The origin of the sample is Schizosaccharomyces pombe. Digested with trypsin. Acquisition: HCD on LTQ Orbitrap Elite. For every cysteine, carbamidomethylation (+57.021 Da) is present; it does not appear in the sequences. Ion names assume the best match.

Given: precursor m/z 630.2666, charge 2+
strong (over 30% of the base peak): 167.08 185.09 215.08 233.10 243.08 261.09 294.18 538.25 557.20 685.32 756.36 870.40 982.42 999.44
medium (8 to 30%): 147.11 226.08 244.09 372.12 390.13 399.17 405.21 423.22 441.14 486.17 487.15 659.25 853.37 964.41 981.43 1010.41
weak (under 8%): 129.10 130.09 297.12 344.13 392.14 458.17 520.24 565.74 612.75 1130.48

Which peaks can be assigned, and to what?
y1 +K at 147.11, y2 +F at 294.18, y3 +E at 423.22, y4 +D at 538.25, y5 +F at 685.32, y6 +A at 756.36, y7 +N at 870.40, y8 +E at 999.44, y9 +M at 1130.48, y9^2 at 565.74, b2 +EM at 261.09, b3 +E at 390.13, y1-H2O at 129.10, y1-NH3 at 130.09, y3-H2O at 405.21, y4-H2O at 520.24, y7-NH3 at 853.37, y8-H2O at 981.43, y8-NH3 at 982.42, b2-H2O at 243.08, b3-H2O at 372.12, b4-H2O at 486.17, b4-NH3 at 487.15, b5-H2O at 557.20, a2 at 233.10, internal EN-H2O at 226.08, internal EN at 244.09, internal FDE at 392.14

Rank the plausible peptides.
1. EMENAFDEFK [almost certain]

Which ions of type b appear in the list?
b2 and b3.